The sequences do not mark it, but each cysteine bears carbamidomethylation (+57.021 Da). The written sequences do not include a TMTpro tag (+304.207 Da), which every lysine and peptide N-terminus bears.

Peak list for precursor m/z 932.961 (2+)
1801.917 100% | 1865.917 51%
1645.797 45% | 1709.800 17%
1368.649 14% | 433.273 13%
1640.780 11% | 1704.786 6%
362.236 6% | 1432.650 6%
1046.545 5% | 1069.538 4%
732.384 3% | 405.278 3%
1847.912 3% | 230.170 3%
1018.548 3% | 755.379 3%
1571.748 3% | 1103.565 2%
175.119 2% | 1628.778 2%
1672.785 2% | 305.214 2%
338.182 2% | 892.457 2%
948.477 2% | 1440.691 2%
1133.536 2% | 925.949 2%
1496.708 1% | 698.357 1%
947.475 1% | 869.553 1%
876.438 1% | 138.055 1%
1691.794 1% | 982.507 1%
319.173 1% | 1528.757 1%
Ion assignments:
y1	175.119
y3	319.173
y13	1133.536
y16	1432.650
b1	362.236
b2	433.273
b5	732.384
b7	876.438
b8	947.475
b9	1046.545
b10	1103.565
y8-CH4SO	698.357
y9-CH4SO	755.379
y12-CH4SO	982.507
y13-CH4SO	1069.538
y16-CH4SO	1368.649
b17-H2O	1672.785
a2	405.278
a9	1018.548
tag ion	305.214
Peptide matches:
1. GAP[+15.9949]GESGAVGPAGAM[+15.9949]GSR (confidence 30%)
2. GAP[+15.9949]GESGAVGP[+15.9949]AGAMGSR (confidence 5%)

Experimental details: Material from Python bivittatus was analysed. Sample conditions: material: heart ventricle tissue; mixed: pooled feeding timepoints (TMT multiplex). Enzyme used for proteolysis: trypsin. Acquisition was done on Q Exactive HF-X. The peak lists were processed by MaxQuant, which moves fragments of known charge to their 1+ m/z.